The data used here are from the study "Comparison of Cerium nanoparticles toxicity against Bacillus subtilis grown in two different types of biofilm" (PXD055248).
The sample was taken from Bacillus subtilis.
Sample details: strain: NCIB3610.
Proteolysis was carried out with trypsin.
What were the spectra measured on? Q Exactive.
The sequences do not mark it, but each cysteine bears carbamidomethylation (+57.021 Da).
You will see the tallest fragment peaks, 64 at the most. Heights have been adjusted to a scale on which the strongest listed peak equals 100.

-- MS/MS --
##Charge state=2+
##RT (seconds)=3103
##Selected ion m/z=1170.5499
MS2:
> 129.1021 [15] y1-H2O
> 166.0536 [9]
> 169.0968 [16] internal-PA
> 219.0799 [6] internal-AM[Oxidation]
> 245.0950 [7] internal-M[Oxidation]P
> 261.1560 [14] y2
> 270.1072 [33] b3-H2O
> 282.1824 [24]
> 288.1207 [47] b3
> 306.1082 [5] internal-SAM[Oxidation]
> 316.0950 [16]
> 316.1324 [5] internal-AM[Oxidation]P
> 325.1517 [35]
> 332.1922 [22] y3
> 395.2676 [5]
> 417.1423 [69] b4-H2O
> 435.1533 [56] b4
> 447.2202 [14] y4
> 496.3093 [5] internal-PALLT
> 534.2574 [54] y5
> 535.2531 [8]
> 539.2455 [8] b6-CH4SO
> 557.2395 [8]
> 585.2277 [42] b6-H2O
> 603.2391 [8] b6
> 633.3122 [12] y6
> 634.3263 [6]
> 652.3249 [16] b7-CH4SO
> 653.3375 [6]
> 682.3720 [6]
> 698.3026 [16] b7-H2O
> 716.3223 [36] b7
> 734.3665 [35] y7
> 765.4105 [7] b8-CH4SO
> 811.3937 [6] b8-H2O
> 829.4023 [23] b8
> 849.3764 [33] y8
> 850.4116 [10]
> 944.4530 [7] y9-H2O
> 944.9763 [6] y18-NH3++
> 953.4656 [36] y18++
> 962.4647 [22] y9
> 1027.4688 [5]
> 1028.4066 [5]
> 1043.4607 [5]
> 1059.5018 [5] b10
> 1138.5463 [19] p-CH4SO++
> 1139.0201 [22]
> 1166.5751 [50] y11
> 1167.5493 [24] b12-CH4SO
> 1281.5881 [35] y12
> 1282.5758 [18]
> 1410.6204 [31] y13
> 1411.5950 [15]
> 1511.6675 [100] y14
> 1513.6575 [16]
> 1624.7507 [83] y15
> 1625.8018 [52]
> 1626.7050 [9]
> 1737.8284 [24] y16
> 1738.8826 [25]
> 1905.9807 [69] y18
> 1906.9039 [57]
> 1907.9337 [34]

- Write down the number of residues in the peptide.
  The peptide has 22 residues.

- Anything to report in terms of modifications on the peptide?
  Affirmative: oxidation on M4 and deamidation on N11.

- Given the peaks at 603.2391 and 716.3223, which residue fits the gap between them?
  It works out to 113.0832, which fits leucine or isoleucine (L/I) (residue mass 113.0841).

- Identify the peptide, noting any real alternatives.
  1. ESAM[Oxidation]PALLTEN[Deamidated]GFIDTVSDANK (95%)

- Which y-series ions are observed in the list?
  y2, y3, y4, y5, y6, y7, y8, y9, y11, y12, y13, y14, y15, y16 and y18.

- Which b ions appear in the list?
  b3, b4, b6, b7, b8 and b10.

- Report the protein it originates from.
  Sporulation-specific N-acetylmuramoyl-L-alanine amidase (cwlC, Q06320), residues 132 to 153.